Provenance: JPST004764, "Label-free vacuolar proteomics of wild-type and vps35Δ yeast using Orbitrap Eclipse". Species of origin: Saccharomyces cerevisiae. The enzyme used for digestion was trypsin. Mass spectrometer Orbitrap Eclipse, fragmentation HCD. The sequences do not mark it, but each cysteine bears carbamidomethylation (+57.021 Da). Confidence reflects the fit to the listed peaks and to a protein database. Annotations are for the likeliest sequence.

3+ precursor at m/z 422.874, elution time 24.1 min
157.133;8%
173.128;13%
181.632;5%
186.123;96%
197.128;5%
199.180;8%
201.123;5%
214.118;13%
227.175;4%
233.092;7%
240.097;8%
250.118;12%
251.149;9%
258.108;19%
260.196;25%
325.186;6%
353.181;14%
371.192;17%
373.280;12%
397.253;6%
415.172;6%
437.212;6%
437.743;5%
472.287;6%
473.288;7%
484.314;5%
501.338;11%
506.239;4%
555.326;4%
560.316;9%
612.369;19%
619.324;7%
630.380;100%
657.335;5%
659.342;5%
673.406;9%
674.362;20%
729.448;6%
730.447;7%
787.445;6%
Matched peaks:
- 260.196: y2
- 397.253: y3
- 560.316: y4
- 674.362: y5
- 787.445: y6
- 437.743: y7++
- 657.335: y5-NH3
- 250.118: a2
Best candidate: NYDSLNYHLK
Certainty: 0.99
Chemical formula: C57H83N15O18
Calculated mass: 1265.6041 Da
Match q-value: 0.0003
Species: Saccharomyces cerevisiae